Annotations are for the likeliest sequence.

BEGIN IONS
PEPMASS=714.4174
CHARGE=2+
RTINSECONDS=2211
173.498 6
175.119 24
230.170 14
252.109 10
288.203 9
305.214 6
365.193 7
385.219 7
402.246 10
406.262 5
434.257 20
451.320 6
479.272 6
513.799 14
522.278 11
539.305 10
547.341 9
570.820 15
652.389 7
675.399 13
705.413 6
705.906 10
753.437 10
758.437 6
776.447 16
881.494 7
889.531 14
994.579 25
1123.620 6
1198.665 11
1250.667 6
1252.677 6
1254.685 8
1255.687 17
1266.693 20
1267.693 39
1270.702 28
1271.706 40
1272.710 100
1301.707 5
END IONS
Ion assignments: 175.12 -> y1 +R, 288.20 -> y2 +L, 402.25 -> y3 +N, 539.31 -> y4 +H, 652.39 -> y5 +L, 753.44 -> y6 +T, 881.49 -> y7 +Q, 994.58 -> y8 +L, 434.26 -> b1 +[TMTpro]-E, 547.34 -> b2 +L, 675.40 -> b3 +Q, 776.45 -> b4 +T, 889.53 -> b5 +L, 513.80 -> b6++ +H, 570.82 -> b7++ +N, 385.22 -> y3-NH3, 522.28 -> y4-NH3, 758.44 -> b4-H2O, 406.26 -> a1, 705.41 -> parent-H2O++, 705.91 -> parent-NH3++, 252.11 -> internal HN, 365.19 -> internal LHN, 305.21 -> tag ion
Sequence: [TMTpro]-ELQTLHNLR (confidence 0.99)
Modifications: a TMTpro tag on the N-terminus
Elemental formula: C56[13C]7H107N17[15N]2O18
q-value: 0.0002
Precursor neutral mass: 1426.820 Da

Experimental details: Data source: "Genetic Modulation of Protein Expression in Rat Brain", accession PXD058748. The sample originates from Rattus norvegicus. Sample details: material: whole brain. Protein cleavage by trypsin. MS/MS on Orbitrap Fusion, fragmentation by HCD.